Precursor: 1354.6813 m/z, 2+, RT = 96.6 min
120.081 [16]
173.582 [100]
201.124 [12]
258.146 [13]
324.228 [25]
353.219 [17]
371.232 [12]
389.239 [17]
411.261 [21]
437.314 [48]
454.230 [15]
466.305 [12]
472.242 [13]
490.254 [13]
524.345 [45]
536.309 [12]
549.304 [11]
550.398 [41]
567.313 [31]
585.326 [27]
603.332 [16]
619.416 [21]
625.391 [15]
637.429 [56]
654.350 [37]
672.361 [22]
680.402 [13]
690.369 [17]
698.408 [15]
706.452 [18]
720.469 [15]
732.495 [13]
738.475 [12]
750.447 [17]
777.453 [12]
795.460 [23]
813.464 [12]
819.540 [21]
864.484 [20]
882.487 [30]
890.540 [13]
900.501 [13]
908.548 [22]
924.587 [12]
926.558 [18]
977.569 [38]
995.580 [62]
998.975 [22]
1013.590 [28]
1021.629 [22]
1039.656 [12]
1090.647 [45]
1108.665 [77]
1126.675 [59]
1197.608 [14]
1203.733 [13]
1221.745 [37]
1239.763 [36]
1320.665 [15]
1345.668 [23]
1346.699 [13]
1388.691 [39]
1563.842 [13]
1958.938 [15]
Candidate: GIISILDEEC(mmts)LRPGEATDLTFLEK
Conf.: 0.90
Modified residues: methylthio (MMTS) blocking on C10
Elemental formula: C118H194N28O40S2
Share of listed intensity explained: 15%
Cleavages seen: 6 of 23
Organism: Mus musculus
Observed mass: 2707.348 Da
Residues the ladder does not order: G1-S4, I5-D7, E8-R12, P13-D18, L19-T20, L22-K24
Annotated peaks:
- y3, 389.239
- y4, 536.309
- y6, 750.447
- y12, 1320.665
- y17²⁺, 998.975
- b4, 371.232
- b12, 1388.691
- b18, 1958.938
- y2-H2O, 258.146
- b4-H2O, 353.219
- b5-H2O, 466.305
- prec-H2O²⁺, 1345.668
- F immonium, 120.081

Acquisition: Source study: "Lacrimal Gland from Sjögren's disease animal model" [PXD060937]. Organism(s): Mus musculus. Recorded for this sample: material: lacrimal gland; strain: NOR/LtJ (NOD-derived); health: Sjögren's disease model (dry eye); time: 38 weeks of age; extract: urea lysate, S-Trap tryptic digest. Proteins were digested with trypsin. Which instrument and fragmentation? Orbitrap Fusion ETD and HCD.